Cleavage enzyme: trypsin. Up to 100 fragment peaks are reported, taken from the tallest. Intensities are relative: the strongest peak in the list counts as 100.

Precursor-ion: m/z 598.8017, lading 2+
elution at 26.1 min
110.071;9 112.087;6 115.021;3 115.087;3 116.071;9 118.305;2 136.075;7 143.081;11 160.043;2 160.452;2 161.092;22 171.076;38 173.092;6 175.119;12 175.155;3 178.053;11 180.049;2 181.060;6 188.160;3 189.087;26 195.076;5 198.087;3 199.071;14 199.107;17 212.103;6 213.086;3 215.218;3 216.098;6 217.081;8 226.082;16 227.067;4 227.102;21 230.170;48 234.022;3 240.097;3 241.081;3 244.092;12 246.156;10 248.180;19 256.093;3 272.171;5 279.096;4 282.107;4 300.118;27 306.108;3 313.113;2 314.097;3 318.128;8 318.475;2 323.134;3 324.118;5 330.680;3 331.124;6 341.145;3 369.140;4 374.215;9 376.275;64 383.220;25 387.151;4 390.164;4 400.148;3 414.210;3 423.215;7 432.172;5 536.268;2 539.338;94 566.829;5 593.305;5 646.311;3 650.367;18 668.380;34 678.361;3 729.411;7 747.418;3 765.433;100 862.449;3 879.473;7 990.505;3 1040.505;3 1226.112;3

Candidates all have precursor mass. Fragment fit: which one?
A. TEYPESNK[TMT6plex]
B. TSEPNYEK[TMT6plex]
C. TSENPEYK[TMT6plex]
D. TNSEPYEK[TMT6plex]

Candidate C.

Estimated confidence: 0.99
Fragment annotation: imm(Y) = 136.075, a2 = 161.092, b2-18 = 171.076, b2 = 189.087, internal-SE-18 = 199.071, internal-PE-28 = 199.107, internal-NP = 212.103, internal-EN-28 = 216.098, internal-SE = 217.081, internal-EN-18 = 226.082, internal-PE = 227.102, whole tag = 230.170, internal-EN = 244.092, b3-18 = 300.118, internal-SEN-18 = 313.113, b3 = 318.128, internal-ENP-18 = 323.134, internal-SEN = 331.124, internal-ENP = 341.145, y4-18(2+) = 374.215, y1 = 376.275, y4(2+) = 383.220, internal-PEY = 390.164, b4 = 432.172, y2 = 539.338, y3-18 = 650.367, y3 = 668.380, y4-18 = 747.418, y4 = 765.433, y5-17 = 862.449, y5 = 879.473, y6-18 = 990.505